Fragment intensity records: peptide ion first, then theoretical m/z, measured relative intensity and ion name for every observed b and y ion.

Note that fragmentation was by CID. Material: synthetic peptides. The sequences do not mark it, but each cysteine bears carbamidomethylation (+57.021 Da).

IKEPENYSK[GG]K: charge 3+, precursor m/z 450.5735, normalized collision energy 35
m/z = 238.645 | height = 1 | label = y3²⁺
m/z = 242.186 | height = 11 | label = b2
m/z = 299.166 | height = 8 | label = b5²⁺
m/z = 320.177 | height = 11 | label = y4²⁺
m/z = 356.187 | height = 11 | label = b6²⁺
m/z = 371.229 | height = 7 | label = b3
m/z = 377.198 | height = 12 | label = y5²⁺
m/z = 389.251 | height = 10 | label = y2
m/z = 437.719 | height = 22 | label = b7²⁺
m/z = 441.719 | height = 1 | label = y6²⁺
m/z = 468.282 | height = 1 | label = b4
m/z = 476.283 | height = 60 | label = y3
m/z = 481.235 | height = 6 | label = b8²⁺
m/z = 490.246 | height = 15 | label = y7²⁺
m/z = 554.767 | height = 13 | label = y8²⁺
m/z = 597.324 | height = 11 | label = b5
m/z = 602.304 | height = 5 | label = b9²⁺
m/z = 618.815 | height = 100 | label = y9²⁺
m/z = 639.346 | height = 22 | label = y4
m/z = 711.367 | height = 6 | label = b6
m/z = 753.389 | height = 6 | label = y5

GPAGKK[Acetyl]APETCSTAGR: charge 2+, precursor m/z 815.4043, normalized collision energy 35
m/z = 283.140 | height = 2 | label = b4
m/z = 404.225 | height = 1 | label = y4
m/z = 411.235 | height = 12 | label = b5
m/z = 489.719 | height = 1 | label = y9²⁺
m/z = 491.257 | height = 2 | label = y5
m/z = 581.341 | height = 14 | label = b6
m/z = 651.288 | height = 5 | label = y6
m/z = 652.378 | height = 40 | label = b7
m/z = 674.338 | height = 10 | label = y12²⁺
m/z = 699.838 | height = 1 | label = b14²⁺
m/z = 702.849 | height = 30 | label = y13²⁺
m/z = 738.367 | height = 7 | label = y14²⁺
m/z = 749.430 | height = 1 | label = b8
m/z = 752.336 | height = 11 | label = y7
m/z = 786.894 | height = 4 | label = y15²⁺
m/z = 878.473 | height = 4 | label = b9
m/z = 881.378 | height = 2 | label = y8
m/z = 978.431 | height = 100 | label = y9
m/z = 979.521 | height = 33 | label = b10
m/z = 1049.468 | height = 75 | label = y10
m/z = 1139.551 | height = 1 | label = b11
m/z = 1219.574 | height = 49 | label = y11
m/z = 1226.583 | height = 1 | label = b12
m/z = 1327.631 | height = 1 | label = b13
m/z = 1347.669 | height = 1 | label = y12
m/z = 1398.668 | height = 2 | label = b14
m/z = 1404.690 | height = 2 | label = y13
m/z = 1455.690 | height = 1 | label = b15

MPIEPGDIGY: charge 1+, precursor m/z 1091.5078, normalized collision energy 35
m/z = 342.185 | height = 1 | label = b3
m/z = 471.227 | height = 7 | label = b4
m/z = 621.288 | height = 100 | label = y6
m/z = 625.301 | height = 5 | label = b6
m/z = 740.328 | height = 17 | label = b7
m/z = 750.330 | height = 11 | label = y7
m/z = 853.412 | height = 32 | label = b8
m/z = 863.415 | height = 1 | label = y8
m/z = 910.434 | height = 10 | label = b9
m/z = 960.467 | height = 4 | label = y9

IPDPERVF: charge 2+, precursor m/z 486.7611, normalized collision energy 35
m/z = 166.086 | height = 2 | label = y1
m/z = 211.144 | height = 3 | label = b2
m/z = 324.179 | height = 5 | label = y5²⁺
m/z = 326.171 | height = 10 | label = b3
m/z = 381.693 | height = 7 | label = y6²⁺
m/z = 404.222 | height = 4 | label = b7²⁺
m/z = 421.256 | height = 2 | label = y3
m/z = 430.219 | height = 100 | label = y7²⁺
m/z = 550.298 | height = 1 | label = y4
m/z = 647.351 | height = 33 | label = y5
m/z = 762.378 | height = 16 | label = y6
m/z = 807.436 | height = 1 | label = b7
m/z = 859.431 | height = 8 | label = y7

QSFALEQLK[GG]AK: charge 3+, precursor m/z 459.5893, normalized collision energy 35
m/z = 147.113 | height = 9 | label = y1
m/z = 216.098 | height = 4 | label = b2
m/z = 218.150 | height = 42 | label = y2
m/z = 230.648 | height = 4 | label = y3²⁺
m/z = 287.190 | height = 17 | label = y4²⁺
m/z = 351.219 | height = 42 | label = y5²⁺
m/z = 363.166 | height = 3 | label = b3
m/z = 415.740 | height = 100 | label = y6²⁺
m/z = 434.203 | height = 25 | label = b4
m/z = 460.288 | height = 21 | label = y3
m/z = 472.282 | height = 53 | label = y7²⁺
m/z = 507.801 | height = 22 | label = y8²⁺
m/z = 547.287 | height = 27 | label = b5
m/z = 573.372 | height = 72 | label = y4
m/z = 580.309 | height = 10 | label = b9²⁺
m/z = 581.335 | height = 19 | label = y9²⁺
m/z = 615.828 | height = 6 | label = b10²⁺
m/z = 624.851 | height = 7 | label = y10²⁺
m/z = 676.330 | height = 15 | label = b6
m/z = 701.430 | height = 45 | label = y5
m/z = 804.389 | height = 32 | label = b7
m/z = 830.473 | height = 5 | label = y6
m/z = 917.473 | height = 7 | label = b8
m/z = 943.557 | height = 1 | label = y7

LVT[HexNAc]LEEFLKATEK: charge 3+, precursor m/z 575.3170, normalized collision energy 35
m/z = 213.160 | height = 28 | label = b2
m/z = 276.155 | height = 5 | label = y2
m/z = 288.671 | height = 1 | label = y5²⁺
m/z = 377.203 | height = 2 | label = y3
m/z = 418.747 | height = 7 | label = y7²⁺
m/z = 448.240 | height = 11 | label = y4
m/z = 483.269 | height = 6 | label = y8²⁺
m/z = 517.287 | height = 9 | label = b3
m/z = 547.790 | height = 34 | label = y9²⁺
m/z = 604.332 | height = 41 | label = y10²⁺
m/z = 630.371 | height = 4 | label = b4
m/z = 638.855 | height = 5 | label = b9²⁺
m/z = 674.374 | height = 3 | label = b10²⁺
m/z = 689.419 | height = 4 | label = y6
m/z = 724.898 | height = 3 | label = b11²⁺
m/z = 756.396 | height = 100 | label = y11²⁺
m/z = 759.413 | height = 2 | label = b5
m/z = 789.419 | height = 2 | label = b12²⁺
m/z = 805.930 | height = 4 | label = y12²⁺
m/z = 836.488 | height = 3 | label = y7
m/z = 888.456 | height = 2 | label = b6
m/z = 965.530 | height = 4 | label = y8
m/z = 1094.573 | height = 2 | label = y9

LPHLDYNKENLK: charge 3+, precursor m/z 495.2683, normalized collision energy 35
m/z = 211.144 | height = 10 | label = b2
m/z = 348.203 | height = 10 | label = b3
m/z = 454.745 | height = 55 | label = y7²⁺
m/z = 503.282 | height = 10 | label = y4
m/z = 512.259 | height = 5 | label = y8²⁺
m/z = 568.801 | height = 20 | label = y9²⁺
m/z = 576.314 | height = 20 | label = b5
m/z = 637.330 | height = 100 | label = y10²⁺
m/z = 669.346 | height = 5 | label = b11²⁺
m/z = 685.857 | height = 50 | label = y11²⁺

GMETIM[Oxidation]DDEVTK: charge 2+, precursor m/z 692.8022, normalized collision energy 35
m/z = 248.160 | height = 11 | label = y2
m/z = 318.112 | height = 6 | label = b3
m/z = 347.229 | height = 6 | label = y3
m/z = 419.159 | height = 8 | label = b4
m/z = 427.184 | height = 2 | label = y7²⁺
m/z = 476.271 | height = 6 | label = y4
m/z = 483.726 | height = 4 | label = y8²⁺
m/z = 532.244 | height = 13 | label = b5
m/z = 534.250 | height = 5 | label = y9²⁺
m/z = 591.298 | height = 8 | label = y5
m/z = 598.771 | height = 26 | label = y10²⁺
m/z = 664.291 | height = 3 | label = y11²⁺
m/z = 679.279 | height = 7 | label = b6
m/z = 706.325 | height = 33 | label = y6
m/z = 794.306 | height = 4 | label = b7
m/z = 853.361 | height = 100 | label = y7
m/z = 909.333 | height = 4 | label = b8
m/z = 966.445 | height = 26 | label = y8
m/z = 1038.375 | height = 5 | label = b9
m/z = 1067.493 | height = 41 | label = y9
m/z = 1137.444 | height = 17 | label = b10
m/z = 1196.535 | height = 8 | label = y10
m/z = 1238.492 | height = 11 | label = b11

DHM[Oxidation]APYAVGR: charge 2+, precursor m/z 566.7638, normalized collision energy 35
m/z = 232.140 | height = 11 | label = y2
m/z = 253.093 | height = 56 | label = b2
m/z = 331.209 | height = 6 | label = y3
m/z = 400.129 | height = 29 | label = b3
m/z = 401.663 | height = 4 | label = b7²⁺
m/z = 402.246 | height = 6 | label = y4
m/z = 440.721 | height = 2 | label = y8²⁺
m/z = 471.166 | height = 32 | label = b4
m/z = 509.250 | height = 95 | label = y9²⁺
m/z = 662.362 | height = 100 | label = y6
m/z = 731.282 | height = 2 | label = b6
m/z = 733.399 | height = 88 | label = y7
m/z = 802.319 | height = 5 | label = b7
m/z = 880.435 | height = 87 | label = y8
m/z = 901.387 | height = 14 | label = b8
m/z = 958.409 | height = 2 | label = b9